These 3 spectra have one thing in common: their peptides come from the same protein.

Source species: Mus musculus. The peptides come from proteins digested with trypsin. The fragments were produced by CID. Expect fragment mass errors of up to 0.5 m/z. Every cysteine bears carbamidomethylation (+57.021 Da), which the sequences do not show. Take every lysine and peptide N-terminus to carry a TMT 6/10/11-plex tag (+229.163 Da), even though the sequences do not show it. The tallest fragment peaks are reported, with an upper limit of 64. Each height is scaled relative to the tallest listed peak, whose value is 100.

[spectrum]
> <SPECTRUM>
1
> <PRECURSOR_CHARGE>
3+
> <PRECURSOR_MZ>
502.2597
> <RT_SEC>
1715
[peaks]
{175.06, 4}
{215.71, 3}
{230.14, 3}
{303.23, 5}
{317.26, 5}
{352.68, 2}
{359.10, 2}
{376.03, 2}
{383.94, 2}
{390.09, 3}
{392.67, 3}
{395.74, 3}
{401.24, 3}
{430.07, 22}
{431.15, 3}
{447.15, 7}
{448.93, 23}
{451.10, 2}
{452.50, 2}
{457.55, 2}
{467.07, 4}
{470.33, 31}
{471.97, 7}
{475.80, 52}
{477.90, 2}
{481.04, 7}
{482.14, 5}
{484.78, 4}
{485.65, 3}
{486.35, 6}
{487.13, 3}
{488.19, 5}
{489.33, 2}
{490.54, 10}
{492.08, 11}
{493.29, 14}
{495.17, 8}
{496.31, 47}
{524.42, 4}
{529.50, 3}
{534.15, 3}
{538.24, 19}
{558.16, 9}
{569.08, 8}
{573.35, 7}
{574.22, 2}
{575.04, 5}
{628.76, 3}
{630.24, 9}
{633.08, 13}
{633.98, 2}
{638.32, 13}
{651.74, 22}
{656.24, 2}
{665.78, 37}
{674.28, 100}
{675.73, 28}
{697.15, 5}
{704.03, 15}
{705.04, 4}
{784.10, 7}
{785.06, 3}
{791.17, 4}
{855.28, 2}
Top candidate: CGWASQRPSAR
Assignment confidence: confident, 99%
Interpreted peaks: 496.31 [parent-H2O+++]; 665.78 [b10++]; 430.07 [y4]; 538.24 [b7++]; 704.03 [b4]; 633.08 [b3]; 558.16 [y10++]; 630.24 [b9++]; 447.15 [b2]; 175.06 [y1]; 791.17 [b5]; 705.04 [b4 isotope]; 390.09 [b1]; 431.15 [y4 isotope]; 401.24 [y7++]; 633.98 [b3 isotope]

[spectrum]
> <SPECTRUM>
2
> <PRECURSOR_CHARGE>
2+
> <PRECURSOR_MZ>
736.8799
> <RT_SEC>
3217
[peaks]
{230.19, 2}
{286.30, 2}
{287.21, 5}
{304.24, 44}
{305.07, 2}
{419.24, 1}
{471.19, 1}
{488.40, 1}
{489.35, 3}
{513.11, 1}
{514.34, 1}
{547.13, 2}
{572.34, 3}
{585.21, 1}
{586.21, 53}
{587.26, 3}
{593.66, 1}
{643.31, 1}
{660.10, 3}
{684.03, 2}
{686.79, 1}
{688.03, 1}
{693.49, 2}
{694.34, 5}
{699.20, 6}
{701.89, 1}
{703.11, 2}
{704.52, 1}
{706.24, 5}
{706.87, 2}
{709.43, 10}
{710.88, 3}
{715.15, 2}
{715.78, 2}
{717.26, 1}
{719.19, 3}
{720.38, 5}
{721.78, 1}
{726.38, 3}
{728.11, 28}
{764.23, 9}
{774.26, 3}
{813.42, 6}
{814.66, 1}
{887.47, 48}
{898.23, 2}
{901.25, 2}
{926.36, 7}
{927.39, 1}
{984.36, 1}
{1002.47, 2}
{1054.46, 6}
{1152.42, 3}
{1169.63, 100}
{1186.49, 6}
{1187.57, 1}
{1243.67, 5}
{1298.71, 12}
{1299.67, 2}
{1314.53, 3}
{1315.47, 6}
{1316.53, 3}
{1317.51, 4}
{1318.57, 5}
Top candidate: GPSDINLQDER
Assignment confidence: confident, 99%
Interpreted peaks: 1169.63 [b9]; 586.21 [b4]; 887.47 [y7]; 304.24 [y2]; 728.11 [parent-H2O++]; 1298.71 [b10]; 926.36 [b7]; 1186.49 [y10]; 699.20 [b5]; 813.42 [b6]; 1054.46 [b8]; 287.21 [b1]; 774.26 [y6]; 1152.42 [b9-NH3]; 587.26 [b4 isotope]; 660.10 [y5]; 1299.67 [b10 isotope]; 1187.57 [y10 isotope]; 927.39 [b7 isotope]

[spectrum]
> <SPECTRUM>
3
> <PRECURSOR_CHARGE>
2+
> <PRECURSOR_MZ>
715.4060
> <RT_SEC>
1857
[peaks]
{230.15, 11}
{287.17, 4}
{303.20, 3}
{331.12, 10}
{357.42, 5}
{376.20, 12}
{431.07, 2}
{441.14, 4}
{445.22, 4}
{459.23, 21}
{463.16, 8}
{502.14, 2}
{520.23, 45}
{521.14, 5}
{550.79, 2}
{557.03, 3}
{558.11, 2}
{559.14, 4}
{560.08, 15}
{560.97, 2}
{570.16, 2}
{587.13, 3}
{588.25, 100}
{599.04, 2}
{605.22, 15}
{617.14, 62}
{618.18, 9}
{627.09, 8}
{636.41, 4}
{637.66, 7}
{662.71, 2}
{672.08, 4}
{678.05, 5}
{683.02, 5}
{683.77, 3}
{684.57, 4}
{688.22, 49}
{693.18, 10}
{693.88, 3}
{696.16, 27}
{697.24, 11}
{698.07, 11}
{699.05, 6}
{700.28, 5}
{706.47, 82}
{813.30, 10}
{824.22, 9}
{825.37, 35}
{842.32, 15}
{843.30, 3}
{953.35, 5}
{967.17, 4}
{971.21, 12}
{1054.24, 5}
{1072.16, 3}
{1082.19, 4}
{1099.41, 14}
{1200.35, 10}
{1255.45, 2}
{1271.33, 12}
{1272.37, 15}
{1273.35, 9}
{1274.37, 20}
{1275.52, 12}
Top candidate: TQEQPPGSK
Assignment confidence: confident, 99%
Interpreted peaks: 588.25 [b3]; 706.47 [parent-H2O++]; 617.14 [y4]; 520.23 [y3]; 825.37 [y6-NH3]; 459.23 [b2]; 560.08 [a3]; 842.32 [y6]; 1099.41 [y8]; 376.20 [y1]; 813.30 [b5]; 331.12 [b1]; 618.18 [y4 isotope]; 463.16 [y2]; 953.35 [y7-H2O]; 521.14 [y3 isotope]; 441.14 [b2-H2O]; 445.22 [y2-H2O]; 303.20 [a1]; 843.30 [y6 isotope]; 570.16 [b3-H2O]; 502.14 [y3-H2O]

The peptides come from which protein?
Rho GTPase-activating protein 23 (Arhgap23, Q69ZH9).

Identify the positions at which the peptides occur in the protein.
CGWASQRPSAR (378-388), TQEQPPGSK (864-872), GPSDINLQDER (956-966).

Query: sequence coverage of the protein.
31 out of 1483 residues (2%).